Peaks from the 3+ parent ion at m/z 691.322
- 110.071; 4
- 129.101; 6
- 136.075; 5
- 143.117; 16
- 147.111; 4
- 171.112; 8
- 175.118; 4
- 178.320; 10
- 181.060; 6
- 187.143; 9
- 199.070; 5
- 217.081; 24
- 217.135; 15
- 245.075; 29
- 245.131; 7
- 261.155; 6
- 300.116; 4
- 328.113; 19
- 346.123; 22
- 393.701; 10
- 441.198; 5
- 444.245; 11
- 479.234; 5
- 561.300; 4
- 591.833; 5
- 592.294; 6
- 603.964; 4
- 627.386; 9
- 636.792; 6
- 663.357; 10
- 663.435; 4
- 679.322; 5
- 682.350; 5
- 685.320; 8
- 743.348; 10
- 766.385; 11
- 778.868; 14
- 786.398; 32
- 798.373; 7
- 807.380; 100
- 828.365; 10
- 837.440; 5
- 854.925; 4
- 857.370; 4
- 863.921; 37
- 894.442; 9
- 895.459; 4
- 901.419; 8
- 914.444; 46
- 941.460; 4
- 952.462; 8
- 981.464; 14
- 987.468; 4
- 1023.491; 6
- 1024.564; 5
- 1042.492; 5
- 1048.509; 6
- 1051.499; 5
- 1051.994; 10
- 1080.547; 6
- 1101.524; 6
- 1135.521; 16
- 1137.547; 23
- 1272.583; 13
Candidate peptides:
- DETLGANVHSFDPSASPAEK | 99%
PTMs: none; Bond coverage: 11 of 19; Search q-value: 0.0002; Protein: BY PROTMAP: gi|647397055|emb|CDR39823.1| RHTO0S04e10198g1_1 [Rhodosporidium toruloides] (FGENESH: predicted gene_1.416, A0A0K3C7T5); Position in protein: 22-41; Species: Rhodotorula toruloides; Observed mass: 2070.944 Da; Residues whose order the peaks leave open: D1-E2, N7-V8, S10-F11, P13-S16, P17-E19
Assignments:
- 110.071; 4 imm(H)
- 129.101; 6 y1-H2O
- 136.075; 5 ?
- 143.117; 16 internal-LG-CO
- 147.111; 4 y1
- 171.112; 8 internal-LG
- 175.118; 4 ?
- 178.320; 10 ?
- 181.060; 6 ?
- 187.143; 9 ?
- 199.070; 5 ?
- 217.081; 24 a2
- 217.135; 15 ?
- 245.075; 29 b2
- 245.131; 7 ?
- 261.155; 6 ?
- 300.116; 4 internal-DPS
- 328.113; 19 b3-H2O
- 346.123; 22 b3
- 393.701; 10 y8++
- 441.198; 5 b4-H2O
- 444.245; 11 y4
- 479.234; 5 ?
- 561.300; 4 ?
- 591.833; 5 ?
- 592.294; 6 ?
- 603.964; 4 ?
- 627.386; 9 ?
- 636.792; 6 y12++
- 663.357; 10 ?
- 663.435; 4 ?
- 679.322; 5 ?
- 682.350; 5 ?
- 685.320; 8 p-H2O+++
- 743.348; 10 y14++
- 766.385; 11 ?
- 778.868; 14 y15++
- 786.398; 32 y8
- 798.373; 7 y16-H2O++
- 807.380; 100 y16++
- 828.365; 10 ?
- 837.440; 5 ?
- 854.925; 4 ?
- 857.370; 4 ?
- 863.921; 37 y17++
- 894.442; 9 ?
- 895.459; 4 ?
- 901.419; 8 y9
- 914.444; 46 y18++
- 941.460; 4 ?
- 952.462; 8 ?
- 981.464; 14 ?
- 987.468; 4 ?
- 1023.491; 6 ?
- 1024.564; 5 ?
- 1042.492; 5 ?
- 1048.509; 6 ?
- 1051.499; 5 ?
- 1051.994; 10 ?
- 1080.547; 6 ?
- 1101.524; 6 ?
- 1135.521; 16 y11
- 1137.547; 23 ?
- 1272.583; 13 y12

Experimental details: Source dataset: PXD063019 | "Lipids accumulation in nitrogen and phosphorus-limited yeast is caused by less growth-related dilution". Species listed for the study: Yarrowia lipolytica and Rhodotorula toruloides. Conditions of this sample: strain: IFO0880; material: cells; method: label-free data-dependent acquisition, Orbitrap Fusion Lumos. Digested with trypsin. Fragmentation method: HCD.